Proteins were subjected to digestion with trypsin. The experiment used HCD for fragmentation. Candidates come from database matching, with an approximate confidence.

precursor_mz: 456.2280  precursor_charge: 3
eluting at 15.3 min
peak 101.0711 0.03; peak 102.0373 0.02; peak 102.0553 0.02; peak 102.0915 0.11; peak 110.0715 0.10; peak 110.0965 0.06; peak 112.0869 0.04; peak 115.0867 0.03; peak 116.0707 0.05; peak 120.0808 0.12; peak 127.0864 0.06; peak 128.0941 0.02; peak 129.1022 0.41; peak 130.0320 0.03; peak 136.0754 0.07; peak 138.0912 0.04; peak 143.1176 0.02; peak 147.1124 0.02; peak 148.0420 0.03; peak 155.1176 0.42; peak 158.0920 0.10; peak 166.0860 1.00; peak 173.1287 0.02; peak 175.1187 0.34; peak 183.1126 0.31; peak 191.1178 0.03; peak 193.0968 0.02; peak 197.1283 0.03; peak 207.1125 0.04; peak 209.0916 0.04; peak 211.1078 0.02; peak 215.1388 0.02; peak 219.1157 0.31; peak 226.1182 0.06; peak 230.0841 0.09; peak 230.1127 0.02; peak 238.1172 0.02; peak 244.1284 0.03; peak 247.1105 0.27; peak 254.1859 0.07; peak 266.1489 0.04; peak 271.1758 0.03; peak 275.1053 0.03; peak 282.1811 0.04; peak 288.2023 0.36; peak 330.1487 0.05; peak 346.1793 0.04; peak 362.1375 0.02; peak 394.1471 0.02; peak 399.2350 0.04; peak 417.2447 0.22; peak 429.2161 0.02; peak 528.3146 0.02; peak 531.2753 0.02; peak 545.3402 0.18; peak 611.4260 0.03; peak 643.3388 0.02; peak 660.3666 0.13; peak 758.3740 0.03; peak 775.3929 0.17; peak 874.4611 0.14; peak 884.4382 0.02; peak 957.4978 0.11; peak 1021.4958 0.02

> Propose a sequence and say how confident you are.
#1 VM(ox)VM(ox)VDDKELR, probability 0.99

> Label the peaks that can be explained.
175.12 y1
288.20 y2
417.24 y3
545.34 y4
660.37 y5
775.39 y6
874.46 y7
1021.50 y8
247.11 b2
346.18 b3
158.09 y1-NH3
271.18 y2-NH3
399.24 y3-H2O
528.31 y4-NH3
643.34 y5-NH3
758.37 y6-NH3
429.22 y7-NH3 2+
957.50 y8-CH4SO
183.11 b2-CH4SO
282.18 b3-CH4SO
219.12 a2
362.14 int(M(ox)VD)
394.15 int(M(ox)VM(ox))
102.06 Imm-E
112.09 Imm-R-NH3